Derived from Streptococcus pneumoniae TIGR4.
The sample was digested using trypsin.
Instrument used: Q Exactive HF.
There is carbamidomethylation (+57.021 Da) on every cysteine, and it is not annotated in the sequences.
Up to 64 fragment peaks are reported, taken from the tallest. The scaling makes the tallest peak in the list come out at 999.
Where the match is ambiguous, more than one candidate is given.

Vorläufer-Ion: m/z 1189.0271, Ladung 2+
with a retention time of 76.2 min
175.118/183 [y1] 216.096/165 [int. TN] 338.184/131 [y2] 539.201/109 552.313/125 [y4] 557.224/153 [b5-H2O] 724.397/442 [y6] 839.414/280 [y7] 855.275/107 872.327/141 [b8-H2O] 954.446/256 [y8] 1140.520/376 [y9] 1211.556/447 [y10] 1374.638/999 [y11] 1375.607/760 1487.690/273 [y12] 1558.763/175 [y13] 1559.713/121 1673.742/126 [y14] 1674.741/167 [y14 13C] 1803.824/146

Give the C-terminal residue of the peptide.
R (arginine).

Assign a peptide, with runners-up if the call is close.
EETNTEDAIYAWDDTATLYR
Confidence: confident, 99%
Not ruled out: -

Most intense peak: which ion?
The identity of the m/z 1374.638 peak is y11: the last 11 residues (YAWDDTATLYR), charge 1+.

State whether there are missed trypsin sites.
It has none.

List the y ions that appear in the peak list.
y1, y2, y4, y6, y7, y8, y9, y10, y11, y12, y13 and y14.